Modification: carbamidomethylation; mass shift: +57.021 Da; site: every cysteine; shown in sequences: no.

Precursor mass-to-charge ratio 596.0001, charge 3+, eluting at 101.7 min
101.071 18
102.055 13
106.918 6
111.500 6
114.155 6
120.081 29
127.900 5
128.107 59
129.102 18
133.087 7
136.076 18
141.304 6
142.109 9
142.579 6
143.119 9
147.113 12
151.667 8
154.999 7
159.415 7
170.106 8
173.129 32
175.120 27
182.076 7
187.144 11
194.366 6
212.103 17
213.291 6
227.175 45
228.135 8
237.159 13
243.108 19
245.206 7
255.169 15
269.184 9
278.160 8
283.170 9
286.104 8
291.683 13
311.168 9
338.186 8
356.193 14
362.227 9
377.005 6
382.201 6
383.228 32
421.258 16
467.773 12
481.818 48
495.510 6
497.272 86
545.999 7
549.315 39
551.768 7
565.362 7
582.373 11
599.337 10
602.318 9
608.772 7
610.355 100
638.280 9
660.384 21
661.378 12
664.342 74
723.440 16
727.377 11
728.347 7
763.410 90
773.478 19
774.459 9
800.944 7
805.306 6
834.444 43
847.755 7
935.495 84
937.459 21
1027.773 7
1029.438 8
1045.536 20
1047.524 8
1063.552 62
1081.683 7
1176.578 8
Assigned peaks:
y1: 175.120
y3: 421.258
y4: 549.315
y5: 664.342
y6: 763.410
y7: 834.444
y8: 935.495
y9: 1063.552
b2: 255.169
b3: 383.228
b4: 497.272
b5: 610.355
b6: 723.440
y9-18: 1045.536
b2-18: 237.159
a1: 128.107
a2: 227.175
internal VQ: 228.135
internal QN: 243.108
internal QNI: 356.193
immonium Q: 101.071
immonium F: 120.081
Assignment: [Acetyl]-LVQNIIQTAVDQFVR
Probability correct: 0.99
Modifications: acetylation on the N-terminus
Mass error: -0.0 ppm
Intensity explained: 60%
Bonds covered: 12 of 14
Source protein: A-kinase anchor protein 12 (AKAP12, Q02952)
Residues: 1549-1563
Residues the ladder does not order: L1-V2, F13-V14

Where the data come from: The sample was obtained from Homo sapiens. Digestion of the proteins employed trypsin. The fragments were produced by HCD.